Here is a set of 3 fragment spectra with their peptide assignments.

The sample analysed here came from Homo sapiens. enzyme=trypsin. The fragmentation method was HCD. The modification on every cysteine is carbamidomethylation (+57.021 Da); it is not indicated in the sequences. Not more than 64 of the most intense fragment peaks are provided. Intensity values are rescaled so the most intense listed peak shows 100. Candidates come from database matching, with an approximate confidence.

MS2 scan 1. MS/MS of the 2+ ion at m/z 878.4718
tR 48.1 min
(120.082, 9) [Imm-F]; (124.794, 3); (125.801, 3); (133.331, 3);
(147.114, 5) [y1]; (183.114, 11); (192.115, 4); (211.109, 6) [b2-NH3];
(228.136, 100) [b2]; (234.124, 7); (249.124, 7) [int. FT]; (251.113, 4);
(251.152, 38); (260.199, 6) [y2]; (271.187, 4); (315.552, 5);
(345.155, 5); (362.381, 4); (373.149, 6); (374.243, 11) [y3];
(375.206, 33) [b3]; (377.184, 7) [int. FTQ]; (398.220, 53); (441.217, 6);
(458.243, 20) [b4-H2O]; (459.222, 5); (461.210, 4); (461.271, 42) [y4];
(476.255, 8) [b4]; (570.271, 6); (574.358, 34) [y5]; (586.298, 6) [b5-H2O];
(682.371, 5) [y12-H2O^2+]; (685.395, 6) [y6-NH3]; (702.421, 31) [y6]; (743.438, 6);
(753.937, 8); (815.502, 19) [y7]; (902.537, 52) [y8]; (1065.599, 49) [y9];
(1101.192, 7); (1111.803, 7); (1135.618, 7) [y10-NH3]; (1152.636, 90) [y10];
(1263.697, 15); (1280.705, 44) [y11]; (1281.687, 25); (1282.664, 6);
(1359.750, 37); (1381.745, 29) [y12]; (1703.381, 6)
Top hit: LNFTQSYSLQLSNLK
Match confidence: very high
Other contenders: none in contention
Theoretical neutral mass: 1754.9203 Da | Organism: Homo sapiens

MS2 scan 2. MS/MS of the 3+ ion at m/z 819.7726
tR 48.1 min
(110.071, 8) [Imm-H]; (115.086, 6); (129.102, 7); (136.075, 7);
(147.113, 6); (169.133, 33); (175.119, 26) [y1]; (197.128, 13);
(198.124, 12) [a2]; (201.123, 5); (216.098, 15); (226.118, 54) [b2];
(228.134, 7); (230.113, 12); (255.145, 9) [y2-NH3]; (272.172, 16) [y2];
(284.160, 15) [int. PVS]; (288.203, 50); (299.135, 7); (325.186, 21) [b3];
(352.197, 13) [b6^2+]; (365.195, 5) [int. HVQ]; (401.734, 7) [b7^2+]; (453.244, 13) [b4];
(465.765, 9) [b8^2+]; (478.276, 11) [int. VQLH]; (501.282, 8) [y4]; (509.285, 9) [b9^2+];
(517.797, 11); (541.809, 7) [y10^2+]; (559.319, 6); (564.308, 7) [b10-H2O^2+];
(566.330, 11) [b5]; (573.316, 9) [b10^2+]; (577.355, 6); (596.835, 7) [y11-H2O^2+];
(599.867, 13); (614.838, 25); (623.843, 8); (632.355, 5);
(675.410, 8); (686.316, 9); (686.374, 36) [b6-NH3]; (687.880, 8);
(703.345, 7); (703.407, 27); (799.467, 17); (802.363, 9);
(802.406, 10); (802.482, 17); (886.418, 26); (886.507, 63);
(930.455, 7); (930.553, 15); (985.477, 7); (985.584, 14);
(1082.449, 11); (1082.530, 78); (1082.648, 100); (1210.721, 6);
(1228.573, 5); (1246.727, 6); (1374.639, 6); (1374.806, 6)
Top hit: PQVQLHVQSQTQPVSLANTQPR with an M+1 precursor
Match confidence: high
Other contenders: none in contention
Theoretical neutral mass: 2455.2932 Da | Organism: Homo sapiens

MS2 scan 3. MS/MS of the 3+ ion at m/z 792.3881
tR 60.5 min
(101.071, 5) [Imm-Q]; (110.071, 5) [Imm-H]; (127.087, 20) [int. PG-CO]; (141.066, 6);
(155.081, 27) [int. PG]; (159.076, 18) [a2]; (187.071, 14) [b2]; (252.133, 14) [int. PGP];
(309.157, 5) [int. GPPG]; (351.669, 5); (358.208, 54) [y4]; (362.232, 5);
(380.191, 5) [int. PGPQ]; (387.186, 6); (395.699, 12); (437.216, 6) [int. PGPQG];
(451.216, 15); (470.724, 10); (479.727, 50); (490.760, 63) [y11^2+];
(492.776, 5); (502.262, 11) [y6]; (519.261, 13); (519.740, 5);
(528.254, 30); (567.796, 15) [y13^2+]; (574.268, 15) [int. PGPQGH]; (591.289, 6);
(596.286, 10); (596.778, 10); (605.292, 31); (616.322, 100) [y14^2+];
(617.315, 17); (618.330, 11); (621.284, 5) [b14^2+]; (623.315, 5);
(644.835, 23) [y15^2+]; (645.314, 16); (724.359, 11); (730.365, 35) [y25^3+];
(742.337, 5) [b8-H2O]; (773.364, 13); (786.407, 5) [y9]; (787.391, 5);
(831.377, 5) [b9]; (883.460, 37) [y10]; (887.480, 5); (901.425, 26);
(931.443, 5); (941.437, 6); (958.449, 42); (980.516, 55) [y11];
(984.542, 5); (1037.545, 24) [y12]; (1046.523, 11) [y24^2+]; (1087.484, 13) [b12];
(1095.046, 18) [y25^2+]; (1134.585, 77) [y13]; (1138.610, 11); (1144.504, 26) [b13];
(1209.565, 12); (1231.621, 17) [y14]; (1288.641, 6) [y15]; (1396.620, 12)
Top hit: GEPGPQGHAGAQGPPGPPGINGSPGGK
Match confidence: high
Other contenders: none in contention
Theoretical neutral mass: 2374.1414 Da | Organism: Homo sapiens